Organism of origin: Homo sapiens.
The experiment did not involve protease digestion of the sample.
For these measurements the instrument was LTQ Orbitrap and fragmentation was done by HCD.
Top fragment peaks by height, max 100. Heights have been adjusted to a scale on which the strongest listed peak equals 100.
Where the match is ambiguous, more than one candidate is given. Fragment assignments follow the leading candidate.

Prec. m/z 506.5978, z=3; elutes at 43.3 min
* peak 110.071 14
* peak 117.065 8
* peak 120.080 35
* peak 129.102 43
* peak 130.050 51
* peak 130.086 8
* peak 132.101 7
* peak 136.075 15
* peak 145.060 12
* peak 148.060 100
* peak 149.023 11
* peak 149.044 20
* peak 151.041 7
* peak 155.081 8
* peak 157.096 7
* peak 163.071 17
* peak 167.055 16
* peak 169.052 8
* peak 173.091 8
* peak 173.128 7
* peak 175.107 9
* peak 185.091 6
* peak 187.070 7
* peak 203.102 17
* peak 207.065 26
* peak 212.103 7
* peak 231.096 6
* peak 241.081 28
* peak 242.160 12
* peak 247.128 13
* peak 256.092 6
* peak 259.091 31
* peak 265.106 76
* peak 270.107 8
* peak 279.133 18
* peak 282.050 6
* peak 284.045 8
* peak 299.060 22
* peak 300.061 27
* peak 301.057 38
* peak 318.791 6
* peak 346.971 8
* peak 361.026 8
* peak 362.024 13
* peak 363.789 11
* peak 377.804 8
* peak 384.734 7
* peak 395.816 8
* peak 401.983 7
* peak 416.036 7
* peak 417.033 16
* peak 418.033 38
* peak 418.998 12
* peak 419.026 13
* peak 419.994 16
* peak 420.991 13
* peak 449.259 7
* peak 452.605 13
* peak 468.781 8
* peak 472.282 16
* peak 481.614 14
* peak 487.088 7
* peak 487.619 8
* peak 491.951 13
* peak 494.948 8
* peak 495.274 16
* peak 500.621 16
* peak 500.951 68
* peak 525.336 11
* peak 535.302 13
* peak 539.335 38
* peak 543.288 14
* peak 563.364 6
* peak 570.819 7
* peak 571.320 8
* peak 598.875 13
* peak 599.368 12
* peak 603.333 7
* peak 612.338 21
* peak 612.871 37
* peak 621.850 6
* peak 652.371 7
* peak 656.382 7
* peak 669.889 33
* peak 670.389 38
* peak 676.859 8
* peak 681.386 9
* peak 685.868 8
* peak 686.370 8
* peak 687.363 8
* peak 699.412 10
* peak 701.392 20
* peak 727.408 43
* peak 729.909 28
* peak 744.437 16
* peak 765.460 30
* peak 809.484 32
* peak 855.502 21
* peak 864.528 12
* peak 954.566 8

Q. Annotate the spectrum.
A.
148.060 → y1
130.050 → y1-H2O
727.408 → b7
259.091 → y2-H2O
612.338 → b12-H2O^2
855.502 → b8
543.288 → b5
535.302 → b10^2
145.060 → b2
699.412 → a7
686.370 → b13^2 13C
117.065 → a2
468.781 → b9-H2O^2
687.363 → y12^2
685.868 → b13^2
676.859 → b13-H2O^2
571.320 → b11^2 13C
954.566 → b9
570.819 → b11^2
256.092 → b3-H2O

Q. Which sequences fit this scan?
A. GSEIRLAKVDATEE (near certain)

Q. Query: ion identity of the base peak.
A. The identity of the m/z 148.060 peak is y1: the last residue (E), charge 1+.

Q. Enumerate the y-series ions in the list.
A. y1 and y12.